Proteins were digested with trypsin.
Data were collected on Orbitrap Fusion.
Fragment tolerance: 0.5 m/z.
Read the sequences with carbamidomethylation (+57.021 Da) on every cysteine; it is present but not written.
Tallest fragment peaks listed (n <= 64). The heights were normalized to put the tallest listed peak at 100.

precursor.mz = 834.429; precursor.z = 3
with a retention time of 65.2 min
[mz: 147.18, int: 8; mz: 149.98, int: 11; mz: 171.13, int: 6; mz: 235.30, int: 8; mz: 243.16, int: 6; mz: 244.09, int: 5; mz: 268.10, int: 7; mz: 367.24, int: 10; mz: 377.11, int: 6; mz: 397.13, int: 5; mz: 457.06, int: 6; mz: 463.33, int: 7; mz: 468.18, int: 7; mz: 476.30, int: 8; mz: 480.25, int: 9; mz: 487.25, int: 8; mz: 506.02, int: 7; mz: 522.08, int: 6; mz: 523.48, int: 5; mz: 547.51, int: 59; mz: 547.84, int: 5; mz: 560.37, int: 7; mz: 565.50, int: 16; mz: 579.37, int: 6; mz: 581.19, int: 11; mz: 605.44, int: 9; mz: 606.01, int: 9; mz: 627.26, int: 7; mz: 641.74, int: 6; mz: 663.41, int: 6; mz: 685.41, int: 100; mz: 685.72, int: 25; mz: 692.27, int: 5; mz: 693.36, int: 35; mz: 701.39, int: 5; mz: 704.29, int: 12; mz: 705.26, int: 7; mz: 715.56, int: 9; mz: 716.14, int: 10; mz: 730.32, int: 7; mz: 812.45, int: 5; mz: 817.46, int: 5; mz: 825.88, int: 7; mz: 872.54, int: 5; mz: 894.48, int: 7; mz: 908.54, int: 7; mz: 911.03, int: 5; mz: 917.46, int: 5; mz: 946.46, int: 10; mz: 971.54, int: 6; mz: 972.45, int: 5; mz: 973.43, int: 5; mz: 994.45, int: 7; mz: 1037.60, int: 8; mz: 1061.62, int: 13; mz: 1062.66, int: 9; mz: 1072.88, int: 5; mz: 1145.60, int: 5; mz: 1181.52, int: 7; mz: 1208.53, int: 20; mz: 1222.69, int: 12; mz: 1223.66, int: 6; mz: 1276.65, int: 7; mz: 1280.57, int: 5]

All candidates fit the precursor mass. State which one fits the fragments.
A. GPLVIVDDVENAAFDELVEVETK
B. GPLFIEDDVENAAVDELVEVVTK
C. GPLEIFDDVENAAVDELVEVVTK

It is A, GPLVIVDDVENAAFDELVEVETK.

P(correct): 99%
Fragment matches:
147.18 y1
377.11 y3
476.30 y4
605.44 y5
704.29 y6
817.46 y7
946.46 y8
1061.62 y9
1208.53 y10
268.10 b3
367.24 b4
480.25 b5
579.37 b6
908.54 b9
1037.60 b10
1222.69 b12 or y22++
1062.66 y9 isotope